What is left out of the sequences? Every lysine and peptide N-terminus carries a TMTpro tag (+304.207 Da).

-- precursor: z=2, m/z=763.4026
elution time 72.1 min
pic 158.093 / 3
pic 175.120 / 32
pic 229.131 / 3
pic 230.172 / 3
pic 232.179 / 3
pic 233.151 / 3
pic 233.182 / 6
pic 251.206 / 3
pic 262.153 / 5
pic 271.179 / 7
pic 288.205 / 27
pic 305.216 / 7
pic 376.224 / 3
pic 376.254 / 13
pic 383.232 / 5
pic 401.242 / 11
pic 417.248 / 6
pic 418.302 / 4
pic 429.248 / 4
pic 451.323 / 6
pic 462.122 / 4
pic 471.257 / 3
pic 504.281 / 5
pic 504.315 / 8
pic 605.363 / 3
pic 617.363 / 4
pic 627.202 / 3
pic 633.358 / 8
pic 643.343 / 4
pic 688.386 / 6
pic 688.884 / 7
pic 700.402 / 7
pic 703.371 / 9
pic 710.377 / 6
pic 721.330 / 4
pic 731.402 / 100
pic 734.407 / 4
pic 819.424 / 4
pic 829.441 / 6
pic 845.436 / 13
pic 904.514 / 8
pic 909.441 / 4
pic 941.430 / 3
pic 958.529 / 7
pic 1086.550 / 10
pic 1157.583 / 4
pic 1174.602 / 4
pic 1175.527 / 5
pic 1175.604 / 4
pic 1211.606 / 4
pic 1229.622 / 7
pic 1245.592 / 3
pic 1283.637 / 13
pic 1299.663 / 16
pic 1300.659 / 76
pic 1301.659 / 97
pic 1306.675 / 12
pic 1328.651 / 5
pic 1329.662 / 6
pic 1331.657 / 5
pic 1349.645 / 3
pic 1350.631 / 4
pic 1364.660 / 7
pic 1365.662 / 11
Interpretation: AQEEM(ox)ISELR, 0.99
Modifications: oxidation on M5
Molecular formula: C57[13C]7H109N15[15N]2O23S
Calculated monoisotopic mass: 1524.7778 Da
Matched intensity: 41%
Bond coverage: 8 of 9
Organism: Mus musculus
Neutral mass: 1524.791 Da
What each peak is:
y1-NH3 158.093
y1 175.120
y2-NH3 271.179
y2 288.205
cleaved tag 305.216
b1 376.254
y3 417.248
y4 504.281
b2 504.315
a3 605.363
y5 617.363
b3 633.358
y6-CH4SO 700.402
prec-CH4SO^2+ 731.402
y7-CH4SO 829.441
b5-CH4SO 845.436
b5 909.441
b6-CH4SO 958.529
y9-CH4SO 1086.550
b8-CH4SO 1174.602
b8-CH4SO M+1 1175.604

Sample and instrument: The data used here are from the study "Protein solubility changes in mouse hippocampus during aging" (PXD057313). The sample derives from Mus musculus. Sample conditions: run type: fraction series; material: hippocampus; fraction: 11. Digestion was done with trypsin. Peptides were fragmented with HCD and the spectra were recorded on Orbitrap Exploris 480.